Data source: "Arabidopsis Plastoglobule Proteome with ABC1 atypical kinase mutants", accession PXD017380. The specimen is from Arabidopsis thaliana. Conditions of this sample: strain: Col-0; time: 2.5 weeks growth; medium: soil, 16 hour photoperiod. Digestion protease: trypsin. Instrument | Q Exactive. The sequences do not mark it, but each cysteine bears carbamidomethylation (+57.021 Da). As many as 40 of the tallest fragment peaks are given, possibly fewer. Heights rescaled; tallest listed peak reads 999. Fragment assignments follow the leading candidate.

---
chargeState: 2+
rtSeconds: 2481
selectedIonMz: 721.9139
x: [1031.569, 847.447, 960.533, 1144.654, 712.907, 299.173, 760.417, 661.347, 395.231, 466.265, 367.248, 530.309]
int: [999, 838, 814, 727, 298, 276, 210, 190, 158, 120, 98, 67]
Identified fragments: 530.31 is y4, 661.35 is y5, 760.42 is y6, 847.45 is y7, 960.53 is y8, 1031.57 is y9, 1144.65 is y10, 299.17 is b3, 395.23 is b4-NH3, 466.27 is b5-NH3, 712.91 is parent-H2O²⁺
Best match: QGLLALSVMQNLR (99%)
PTMs: none
Chemical formula: C62H111N19O18S
Calculated mass: 1441.8075 Da
Mass error: +4.0 ppm
Explained intensity: 98%
Backbone bonds with an ion: 7 of 12
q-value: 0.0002
Order not fixed by the main ion series: Q1-L3, Q10-R13